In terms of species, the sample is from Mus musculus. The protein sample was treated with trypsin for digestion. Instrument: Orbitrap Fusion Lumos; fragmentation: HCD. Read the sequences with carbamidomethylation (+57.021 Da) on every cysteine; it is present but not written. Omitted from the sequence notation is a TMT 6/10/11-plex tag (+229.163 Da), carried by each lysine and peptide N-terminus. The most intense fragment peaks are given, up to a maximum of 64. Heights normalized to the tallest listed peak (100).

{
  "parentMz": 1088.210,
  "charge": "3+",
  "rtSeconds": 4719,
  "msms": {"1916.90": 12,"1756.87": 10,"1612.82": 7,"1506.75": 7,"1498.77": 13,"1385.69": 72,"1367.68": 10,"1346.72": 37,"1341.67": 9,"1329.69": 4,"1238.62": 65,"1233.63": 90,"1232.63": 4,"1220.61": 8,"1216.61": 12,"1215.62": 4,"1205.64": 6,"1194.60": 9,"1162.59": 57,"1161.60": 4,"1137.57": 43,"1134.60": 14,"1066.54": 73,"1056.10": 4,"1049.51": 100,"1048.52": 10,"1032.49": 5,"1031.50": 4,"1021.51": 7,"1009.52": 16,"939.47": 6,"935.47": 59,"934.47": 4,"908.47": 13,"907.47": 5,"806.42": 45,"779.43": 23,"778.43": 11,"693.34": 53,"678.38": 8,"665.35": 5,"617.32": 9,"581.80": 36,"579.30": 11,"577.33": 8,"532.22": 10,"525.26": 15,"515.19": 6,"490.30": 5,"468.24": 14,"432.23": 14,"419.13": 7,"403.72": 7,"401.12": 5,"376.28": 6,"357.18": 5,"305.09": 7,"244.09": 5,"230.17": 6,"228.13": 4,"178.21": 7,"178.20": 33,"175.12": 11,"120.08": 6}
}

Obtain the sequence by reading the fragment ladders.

The neutral mass calculated from the precursor m/z 1088.210 and charge 3+ is 3261.608 Da.

The y series goes from the C-terminus, and its starting value is water plus a proton (19.018):
y1 175.12: +156.10 = R
y? 490.30: +315.18 = a gap of unknown composition
y? 577.33: +87.03 = S
y? 678.38: +101.05 = T
y? 779.43: +101.05 = T
y? 908.47: +129.04 = E
y? 1009.52: +101.05 = T
y? 1066.54: +57.02 = G
y? 1137.57: +71.03 = A
y? 1238.62: +101.05 = T
y? 1385.69: +147.07 = F
y? 1498.77: +113.08 = L/I
y? 1612.82: +114.05 = N
y? 1756.87: +144.05 = a mass that would fit G + S
y? 1916.90: +160.03 = C(+57.02)
MH+ exceeds the last y ion by 1345.72, corresponding to a gap of unknown composition

b ions read from the N-terminal end; the starting point is a proton (1.007):
b2 432.23: +431.22 = a mass that would fit A + M, or D + S, after taking off the terminal +229.16
b3 579.30: +147.07 = F
b4 693.34: +114.04 = N
b5 806.42: +113.08 = L/I
b6 935.47: +129.05 = E
b7 1049.51: +114.04 = N
b8 1162.59: +113.08 = L/I
b9 1233.63: +71.04 = A
b10 1346.72: +113.09 = L/I
b11 1506.75: +160.03 = C(+57.02)

From these steps alone: {431.22}FNLENLALC{144.05}NLFTAGTETTS{315.18}R. Each L may be isoleucine.

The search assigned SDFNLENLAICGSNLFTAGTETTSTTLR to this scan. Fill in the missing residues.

[+229.1629]-SD weighs 431.222, for the gap of 431.22.
GS weighs 144.053, for the gap of 144.05.
TTL weighs 315.179, for the gap of 315.18.
The peptide's calculated mass is 3261.603 Da.

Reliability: 99%
Annotated peaks:
m/z 120.08: Imm-F
m/z 175.12: y1
m/z 228.13: int(NL)
m/z 230.17: whole tag
m/z 244.09: int(EN)
m/z 305.09: int(CGS)
m/z 357.18: int(NLE)
m/z 419.13: int(CGSN)
m/z 432.23: b2
m/z 490.30: y4
m/z 525.26: y10-NH3^2
m/z 577.33: y5
m/z 579.30: b3
m/z 665.35: a4
m/z 678.38: y6
m/z 693.34: b4
m/z 778.43: a5
m/z 779.43: y7
m/z 806.42: b5
m/z 907.47: a6
m/z 908.47: y8
m/z 935.47: b6
m/z 1009.52: y9
m/z 1021.51: a7
m/z 1031.50: b7-H2O
m/z 1032.49: b7-NH3
m/z 1048.52: y10-H2O
m/z 1049.51: b7
m/z 1066.54: y10
m/z 1134.60: a8
m/z 1137.57: y11
m/z 1162.59: b8
m/z 1205.64: a9
m/z 1215.62: b9-H2O
m/z 1216.61: b9-NH3
m/z 1220.61: y12-H2O
m/z 1233.63: b9
m/z 1238.62: y12
m/z 1329.69: b10-NH3
m/z 1346.72: b10
m/z 1367.68: y13-H2O
m/z 1385.69: y13
m/z 1498.77: y14
m/z 1506.75: b11
m/z 1612.82: y15
m/z 1756.87: y17
m/z 1916.90: y18